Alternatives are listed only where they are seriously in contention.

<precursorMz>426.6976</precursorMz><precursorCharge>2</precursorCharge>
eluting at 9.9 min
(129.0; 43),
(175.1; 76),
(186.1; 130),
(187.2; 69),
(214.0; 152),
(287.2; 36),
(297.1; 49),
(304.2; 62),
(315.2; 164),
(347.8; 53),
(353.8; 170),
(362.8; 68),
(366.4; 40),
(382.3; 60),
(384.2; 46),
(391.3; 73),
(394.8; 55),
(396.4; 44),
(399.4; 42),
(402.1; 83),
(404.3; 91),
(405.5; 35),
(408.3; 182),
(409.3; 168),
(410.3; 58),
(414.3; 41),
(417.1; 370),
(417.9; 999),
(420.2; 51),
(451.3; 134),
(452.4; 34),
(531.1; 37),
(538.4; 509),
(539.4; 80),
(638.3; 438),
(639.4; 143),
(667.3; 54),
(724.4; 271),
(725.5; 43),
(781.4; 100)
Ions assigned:
175.1 y1
304.2 y2
451.3 y3
538.4 y4
667.3 y5
724.4 y6
362.8 y6^2+
781.4 y7
391.3 y7^2+
129.0 b2
186.1 b3
315.2 b4
402.1 b5
353.8 y6-18^2+
297.1 b4-18
384.2 b5-18
417.9 parent-18^2+
452.4 y3 iso1
539.4 y4 iso1
725.5 y6 iso1
Possible identities:
* AGGESFER | 99%
Mods: none | Molecular formula: C35H53N11O14 | Calculated mass: 851.3773 Da | Backbone bonds with an ion: 7 of 7

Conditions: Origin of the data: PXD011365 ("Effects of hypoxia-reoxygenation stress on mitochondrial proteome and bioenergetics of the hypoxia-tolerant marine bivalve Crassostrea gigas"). The sample under study is from Magallana gigas. Sample details: material: gill mitochondria. The digestion used trypsin. Fragmentation mode: CID. MS2 resolution: low (0.5 m/z tolerance).